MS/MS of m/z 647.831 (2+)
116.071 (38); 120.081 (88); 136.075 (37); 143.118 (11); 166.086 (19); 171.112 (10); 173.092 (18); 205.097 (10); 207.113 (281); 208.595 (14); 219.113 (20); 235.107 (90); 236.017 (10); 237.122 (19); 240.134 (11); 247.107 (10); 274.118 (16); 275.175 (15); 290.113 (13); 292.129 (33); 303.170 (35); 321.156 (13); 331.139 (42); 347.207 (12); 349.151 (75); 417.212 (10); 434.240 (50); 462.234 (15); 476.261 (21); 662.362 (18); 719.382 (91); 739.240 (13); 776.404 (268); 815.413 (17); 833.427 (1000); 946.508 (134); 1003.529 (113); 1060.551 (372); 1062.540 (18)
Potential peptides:
1. SFGGLGGGSVRFGP (confidence 99%)
Molecular formula: C58H87N17O17; Share of listed intensity explained: 92%; Order not shown by the fragments: S1-F2, S9-V10, R11-F12
Peak annotations:
116.07  y1
173.09  y2
476.26  y4
662.36  y6
719.38  y7
776.40  y8
833.43  y9
417.21  y9++
946.51  y10
1003.53  y11
1060.55  y12
235.11  b2
292.13  b3
349.15  b4
462.23  b5
815.41  y9-H2O
274.12  b3-H2O
331.14  b4-H2O
207.11  a2
321.16  a4
434.24  a5
143.12  internal GL-CO
171.11  internal GL
205.10  internal FG
120.08  immonium F

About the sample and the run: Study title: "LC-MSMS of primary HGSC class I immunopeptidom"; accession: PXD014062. Source organism: Homo sapiens. Recorded for this sample: material: ovarian tumor tissue; clinical group: high-grade serous ovarian carcinoma; extract: MHC class I immunoprecipitated peptides (W6/32). Protease treatment was omitted before the peptides were measured. Spectra were acquired on Q Exactive HF.